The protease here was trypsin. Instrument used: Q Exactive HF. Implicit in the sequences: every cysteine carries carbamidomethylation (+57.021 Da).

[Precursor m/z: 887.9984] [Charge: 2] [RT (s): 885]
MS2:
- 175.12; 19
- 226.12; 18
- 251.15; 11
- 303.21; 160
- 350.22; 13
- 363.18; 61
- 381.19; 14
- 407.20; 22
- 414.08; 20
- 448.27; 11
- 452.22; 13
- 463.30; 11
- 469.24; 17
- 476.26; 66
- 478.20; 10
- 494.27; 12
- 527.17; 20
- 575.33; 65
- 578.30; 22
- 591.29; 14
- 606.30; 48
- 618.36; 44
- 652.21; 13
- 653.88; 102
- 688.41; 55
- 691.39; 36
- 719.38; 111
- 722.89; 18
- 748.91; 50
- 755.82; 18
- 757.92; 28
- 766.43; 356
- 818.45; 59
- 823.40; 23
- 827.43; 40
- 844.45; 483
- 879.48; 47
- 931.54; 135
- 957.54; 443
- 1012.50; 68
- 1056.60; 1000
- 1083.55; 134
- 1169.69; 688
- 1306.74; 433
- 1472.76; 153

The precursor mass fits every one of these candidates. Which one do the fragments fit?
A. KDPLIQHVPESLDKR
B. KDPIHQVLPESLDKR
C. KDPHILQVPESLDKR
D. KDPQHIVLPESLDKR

Answer D: KDPQHIVLPESLDKR.

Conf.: 99%
Peak identities:
y1 175.12
y2 303.21
y5 618.36
y7 844.45
y8 957.54
y9 1056.60
y10 1169.69
y11 1306.74
y11++ 653.88
y13++ 766.43
b4 469.24
b5 606.30
b6 719.38
b7 818.45
b8 931.54
b13 1472.76
y7-NH3 827.43
y13-NH3++ 757.92
b2-H2O 226.12
b4-NH3 452.22
a6 691.39
p-NH3++ 879.48
internal HI 251.15
internal HIV 350.22
internal PQH 363.18
internal HIVL 463.30
internal PQHI 476.26
internal DPQH 478.20
internal PQHIV 575.33
internal PQHIVL 688.41